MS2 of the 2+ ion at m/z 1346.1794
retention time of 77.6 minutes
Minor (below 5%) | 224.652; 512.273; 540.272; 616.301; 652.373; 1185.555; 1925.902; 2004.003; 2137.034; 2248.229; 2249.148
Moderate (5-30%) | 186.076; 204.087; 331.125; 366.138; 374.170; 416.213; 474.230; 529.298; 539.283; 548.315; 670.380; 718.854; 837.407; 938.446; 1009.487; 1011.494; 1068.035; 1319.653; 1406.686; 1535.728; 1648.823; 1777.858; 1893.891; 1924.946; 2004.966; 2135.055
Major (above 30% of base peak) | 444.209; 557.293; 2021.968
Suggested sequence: SDQLILPFELESPNVATSSDSGTRK, high
Calculated monoisotopic mass: 2690.3399 Da
Precursor error: +1.6 ppm
Intensity explained: 80%
From protein: Versican core protein (VCAN, P13611)
Species: Homo sapiens
Neutral mass: 2690.344 Da
Stretches of unproven order: S1-Q3, P7-F8, P13-V15, S18-D20, S21-K25
Peak labels:
331.125  b3
374.170  int. PFE
416.213  a4
444.209  b4
529.298  a5
539.283  b5-H2O
540.272  b5-NH3
548.315  y5
557.293  b5
616.301  int. PFELE
652.373  b6-H2O
670.380  b6
837.407  y8
938.446  y9
1009.487  y10
1011.494  y19++
1068.035  y20++
1319.653  y13
1406.686  y14
1535.728  y15
1648.823  y16
1777.858  y17
2004.966  y19-NH3
2021.968  y19
2135.055  y20

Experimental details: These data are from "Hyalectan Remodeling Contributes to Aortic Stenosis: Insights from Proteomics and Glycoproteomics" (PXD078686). The sample was taken from Homo sapiens. Recorded for this sample: material: aortic valve leaflet; extract: 4 M guanidine hydrochloride extract (core matrisome), deglycosylated. Proteolysis was carried out with trypsin. Fragmentation: HCD; instrument: Q Exactive HF.